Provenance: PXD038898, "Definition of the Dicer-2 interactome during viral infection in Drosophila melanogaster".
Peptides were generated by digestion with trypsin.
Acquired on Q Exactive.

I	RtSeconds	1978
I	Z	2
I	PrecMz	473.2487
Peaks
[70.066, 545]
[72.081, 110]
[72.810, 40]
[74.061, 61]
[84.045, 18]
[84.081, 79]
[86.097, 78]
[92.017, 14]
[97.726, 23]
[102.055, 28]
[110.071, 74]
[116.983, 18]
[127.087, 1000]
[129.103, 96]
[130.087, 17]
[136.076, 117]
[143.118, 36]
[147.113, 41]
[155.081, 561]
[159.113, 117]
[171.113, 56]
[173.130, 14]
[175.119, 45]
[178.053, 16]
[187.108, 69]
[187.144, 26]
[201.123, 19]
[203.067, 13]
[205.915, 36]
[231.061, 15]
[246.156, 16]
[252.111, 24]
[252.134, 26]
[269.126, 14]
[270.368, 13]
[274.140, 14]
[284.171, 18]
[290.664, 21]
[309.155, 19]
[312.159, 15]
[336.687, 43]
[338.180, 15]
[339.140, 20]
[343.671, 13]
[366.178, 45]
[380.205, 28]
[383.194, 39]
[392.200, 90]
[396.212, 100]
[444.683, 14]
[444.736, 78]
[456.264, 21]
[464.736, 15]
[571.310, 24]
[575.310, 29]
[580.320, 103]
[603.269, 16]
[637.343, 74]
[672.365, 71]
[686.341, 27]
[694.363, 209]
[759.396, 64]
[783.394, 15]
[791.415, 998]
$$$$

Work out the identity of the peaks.
imm P	70.066
a2+	127.087
b2+	155.081
y1+	175.119
b3+	252.134
y6++	290.664
b4+	309.155
a5+	338.180
b5+	366.178
y9++	396.212
y10++	444.736
parent-NH3++	464.736
y6+	580.320
y7+	637.343
y8+	694.363
y9+	791.415

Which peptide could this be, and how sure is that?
{"GPPGGPPGGPR": 0.99}

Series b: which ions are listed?
b2, b3, b4 and b5.

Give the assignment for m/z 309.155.
The signal at m/z 309.155 is annotated b4+: the first 4 residues (GPPG), charge 1+.